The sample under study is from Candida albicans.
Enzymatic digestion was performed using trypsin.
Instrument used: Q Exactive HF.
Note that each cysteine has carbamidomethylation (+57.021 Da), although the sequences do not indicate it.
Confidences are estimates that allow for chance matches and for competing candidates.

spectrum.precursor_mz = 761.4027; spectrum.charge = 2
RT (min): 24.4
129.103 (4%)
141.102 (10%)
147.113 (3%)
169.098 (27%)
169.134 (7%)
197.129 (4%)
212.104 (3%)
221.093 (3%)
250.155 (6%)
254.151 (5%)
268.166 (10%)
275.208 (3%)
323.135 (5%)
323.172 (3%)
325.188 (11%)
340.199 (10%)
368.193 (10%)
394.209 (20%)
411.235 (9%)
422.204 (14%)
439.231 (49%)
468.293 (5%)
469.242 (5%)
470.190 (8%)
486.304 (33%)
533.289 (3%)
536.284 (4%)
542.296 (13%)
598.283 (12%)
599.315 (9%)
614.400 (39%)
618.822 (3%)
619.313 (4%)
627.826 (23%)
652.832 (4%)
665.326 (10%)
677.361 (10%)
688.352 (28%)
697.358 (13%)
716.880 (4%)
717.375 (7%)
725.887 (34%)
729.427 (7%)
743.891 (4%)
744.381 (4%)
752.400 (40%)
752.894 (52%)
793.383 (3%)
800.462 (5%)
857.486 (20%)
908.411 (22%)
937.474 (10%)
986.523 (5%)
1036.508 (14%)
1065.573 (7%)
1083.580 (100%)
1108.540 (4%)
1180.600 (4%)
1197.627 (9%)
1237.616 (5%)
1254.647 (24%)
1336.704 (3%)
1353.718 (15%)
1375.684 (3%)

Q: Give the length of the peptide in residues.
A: Its length is 15 residues.

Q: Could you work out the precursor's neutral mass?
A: 1520.791 Da, the result of (m/z minus 1.00728) times 2.

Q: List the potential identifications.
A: APVGNPEGADKPNKK
Probability correct: 99%

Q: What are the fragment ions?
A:
- 129.103: y1-H2O
- 141.102: a2
- 147.113: y1
- 169.098: b2
- 169.134: int. PV-CO
- 197.129: int. PV
- 212.104: int. NP
- 250.155: b3-H2O
- 254.151: int. PVG
- 268.166: b3
- 275.208: y2
- 325.188: b4
- 340.199: int. KPN
- 368.193: int. PVGN
- 411.235: a5
- 422.204: b5-NH3
- 439.231: b5
- 468.293: y4-H2O
- 470.190: int. PEGAD
- 486.304: y4
- 533.289: y10-H2O 2+
- 536.284: b6
- 542.296: y10 2+
- 598.283: int. PEGADK
- 599.315: y11 2+
- 614.400: y5
- 618.822: y12-H2O 2+
- 619.313: y12-NH3 2+
- 627.826: y12 2+
- 665.326: b7
- 677.361: y13 2+
- 688.352: b14 2+
- 716.880: y14-H2O 2+
- 717.375: y14-NH3 2+
- 725.887: y14 2+
- 729.427: y6
- 752.400: precursor-H2O 2+
- 752.894: precursor-NH3 2+
- 793.383: b9
- 800.462: y7
- 857.486: y8
- 908.411: b10
- 986.523: y9
- 1036.508: b11
- 1065.573: y10-H2O
- 1083.580: y10
- 1180.600: y11-NH3
- 1197.627: y11
- 1237.616: y12-NH3
- 1254.647: y12
- 1353.718: y13

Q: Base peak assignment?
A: The identity of the m/z 1083.580 peak is y10: the last 10 residues (PEGADKPNKK), charge 1+.

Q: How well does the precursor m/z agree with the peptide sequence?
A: The m/z should be 761.4046 in theory, so the error is -2.5 ppm.

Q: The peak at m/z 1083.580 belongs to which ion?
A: Peak m/z 1083.580 -> y10: the last 10 residues (PEGADKPNKK), charge 1+.